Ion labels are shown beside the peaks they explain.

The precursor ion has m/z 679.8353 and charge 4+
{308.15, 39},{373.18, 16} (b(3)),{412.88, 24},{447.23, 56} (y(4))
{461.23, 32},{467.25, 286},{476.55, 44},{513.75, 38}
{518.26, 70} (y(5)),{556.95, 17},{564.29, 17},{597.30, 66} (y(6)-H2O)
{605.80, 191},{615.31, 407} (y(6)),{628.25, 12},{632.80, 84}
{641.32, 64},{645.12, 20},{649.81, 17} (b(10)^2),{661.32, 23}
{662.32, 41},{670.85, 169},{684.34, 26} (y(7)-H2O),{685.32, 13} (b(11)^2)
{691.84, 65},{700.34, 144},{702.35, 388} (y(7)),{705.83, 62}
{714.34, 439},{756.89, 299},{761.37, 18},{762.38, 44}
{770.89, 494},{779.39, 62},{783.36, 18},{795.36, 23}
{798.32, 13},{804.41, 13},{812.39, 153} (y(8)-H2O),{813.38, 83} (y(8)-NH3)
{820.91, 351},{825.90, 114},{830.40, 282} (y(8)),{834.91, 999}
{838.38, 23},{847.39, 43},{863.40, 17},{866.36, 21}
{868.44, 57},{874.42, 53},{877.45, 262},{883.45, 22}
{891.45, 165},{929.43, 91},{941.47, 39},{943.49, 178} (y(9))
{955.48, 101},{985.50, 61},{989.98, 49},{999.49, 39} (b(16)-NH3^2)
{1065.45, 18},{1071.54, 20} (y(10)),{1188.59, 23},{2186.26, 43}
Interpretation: ESRPH(+57.02)SRPYMAYLQIQSPAGQSR
Match probability: 20%
Close rivals: (+57.02)-ESRPHSRPYMAYLQIQSPAGQSR (5%); something unlisted (75%)
Positional isomers that this scan does not fully resolve.

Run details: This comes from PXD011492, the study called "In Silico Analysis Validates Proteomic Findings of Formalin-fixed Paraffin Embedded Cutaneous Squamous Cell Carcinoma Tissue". Sample species: Homo sapiens. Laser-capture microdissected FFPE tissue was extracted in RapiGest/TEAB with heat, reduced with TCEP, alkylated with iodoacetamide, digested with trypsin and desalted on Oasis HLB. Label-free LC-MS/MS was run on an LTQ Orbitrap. Sample conditions: material: skin tissue, formalin-fixed paraffin-embedded, laser-capture microdissected; clinical group: cutaneous squamous cell carcinoma tumor. The digest was prepared with trypsin. The peptides were measured on LTQ Orbitrap.